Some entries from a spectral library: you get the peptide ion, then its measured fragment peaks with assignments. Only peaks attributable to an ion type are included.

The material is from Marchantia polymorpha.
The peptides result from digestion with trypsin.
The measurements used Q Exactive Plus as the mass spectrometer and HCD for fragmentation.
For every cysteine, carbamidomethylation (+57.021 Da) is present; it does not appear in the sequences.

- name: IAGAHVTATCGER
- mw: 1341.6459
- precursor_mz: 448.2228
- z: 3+
mass  INTENSITY (%)  Annotation
1030.468  4  y9
893.412  59  y8
875.400  4  y8-H2O
804.431  2  b9-H2O
794.344  100  y7
777.323  3  y7-NH3
776.334  6  y7-H2O
721.398  2  b8
703.390  2  b8-H2O
693.297  24  y6
622.259  18  y5
615.287  54  y12^2
606.281  7  y12-H2O^2
605.238  2  y5-NH3
579.768  19  y11^2
570.761  5  y11-H2O^2
551.257  2  y10^2
549.312  3  b6
521.213  16  y4
515.740  31  y9^2
506.733  8  y9-H2O^2
504.186  4  y4-NH3
450.245  8  b5
422.251  6  a5
365.192  10  int GAHV
361.183  10  y3
344.154  2  y3-NH3
337.161  34  int AGAH
311.633  2  y5^2
308.171  2  int AHV
275.158  2  b6^2
266.152  2  b6-H2O^2
266.124  35  int GAH
261.111  2  y4^2
237.134  16  int HV
209.139  13  int HV-CO
209.104  6  int AH
185.128  17  b2
181.108  3  int AH-CO
175.118  15  y1
158.092  2  y1-NH3
157.133  34  a2
133.043  5  C(cam) immonium
129.066  2  int AG
112.087  2  R-NH3 immonium
110.071  44  H immonium
102.055  2  E immonium
Certainty: 0.99

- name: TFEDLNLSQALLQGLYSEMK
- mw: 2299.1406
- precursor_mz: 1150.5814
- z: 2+
mass  INTENSITY (%)  Annotation
1694.865  35  y15
1580.826  29  y14
1562.802  3  y14-H2O
1467.739  100  y13
1450.716  10  y13-NH3
1380.708  37  y12
1363.685  13  y12-NH3
1328.663  4  b12-NH3
1252.650  57  y11
1232.606  7  b11
1215.586  6  b11-NH3
1214.592  4  b11-H2O
1181.613  58  y10
1119.520  18  b10
1102.503  10  b10-NH3
1101.502  5  b10-H2O
1068.529  74  y9
1031.463  5  b9-NH3
1030.471  5  b9-H2O
955.448  54  y8
938.423  28  y8-NH3
937.443  9  y8-H2O
920.429  7  b8
903.406  9  b8-NH3
902.414  4  b8-H2O
833.398  38  b7
827.390  83  y7
816.374  18  b7-NH3
815.385  15  b7-H2O
805.402  4  a7
770.369  15  y6
720.314  22  b6
703.288  21  b6-NH3
702.306  12  b6-H2O
657.285  58  y5
639.274  4  y5-H2O
606.273  19  b5
588.262  17  b5-H2O
578.278  15  a5
505.226  5  int FEDL
494.226  47  y4
493.188  45  b4
475.179  13  b4-H2O
472.199  10  int EDLN
456.241  6  int DLNL
407.190  9  y3
400.216  4  int LSQA
392.142  16  int FED
389.182  9  y3-H2O
378.163  13  b3
360.152  4  b3-H2O
358.158  4  int EDL
343.157  10  int DLN
329.180  4  int LSQ
287.133  4  int SQA
278.151  29  y2
277.115  9  int FE
249.121  43  b2
245.075  6  int ED
228.132  12  int LN
221.127  49  a2
147.112  14  y1
136.075  4  Y immonium
130.085  6  y1-NH3
129.101  7  y1-H2O
120.080  10  F immonium
Certainty: 0.99

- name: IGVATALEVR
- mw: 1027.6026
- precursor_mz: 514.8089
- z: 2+
mass  INTENSITY (%)  Annotation
915.523  65  y9
897.506  5  y9-H2O
858.502  15  y8
840.490  2  y8-H2O
759.434  100  y7
741.424  8  y7-H2O
688.396  74  y6
587.350  33  y5
505.801  5  precursor-H2O^2
495.292  2  b6-H2O
449.258  4  y9-H2O^2
442.264  1  b5
424.254  2  b5-H2O
420.749  5  y8-H2O^2
415.219  1  int TALE
403.229  7  y3
371.213  7  y7-H2O^2
357.211  1  int ATAL
344.702  2  y6^2
343.197  2  int VATA
341.218  5  b4
335.698  2  y6-H2O^2
329.182  2  int GVAT
314.171  2  int ALE
313.223  6  a4
274.187  23  y2
272.159  2  int VAT
270.180  26  b3
257.160  3  y2-NH3
254.149  2  int VAT-H2O
242.187  2  a3
228.133  7  int GVA
185.128  2  int AL
175.118  12  y1
173.092  5  int AT
171.112  46  b2
158.092  2  y1-NH3
157.097  6  int GV
145.096  2  int AT-CO
143.117  15  a2
129.102  8  int GV-CO
Certainty: 0.99

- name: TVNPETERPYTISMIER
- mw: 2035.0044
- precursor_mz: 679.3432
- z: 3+
mass  INTENSITY (%)  Annotation
1109.554  6  y9
967.971  3  y16^2
918.449  85  y15^2
909.936  9  y15-NH3^2
909.427  4  b8-H2O
861.427  100  y14^2
852.412  7  y14-H2O^2
812.908  12  y13^2
803.888  5  y13-H2O^2
748.382  21  y12^2
697.855  3  y11^2
635.314  9  y5
633.330  4  y10^2
613.288  3  int PETER
574.621  18  y14^3
548.283  2  y4
341.144  3  int NPE
315.164  10  b3
227.102  4  int PE
215.138  5  int TI
214.117  3  int VN
201.123  36  b2
199.107  3  int PE-CO
175.119  22  y1
173.128  86  a2
158.092  3  y1-NH3
136.076  12  Y immonium
102.055  5  E immonium
Certainty: 0.99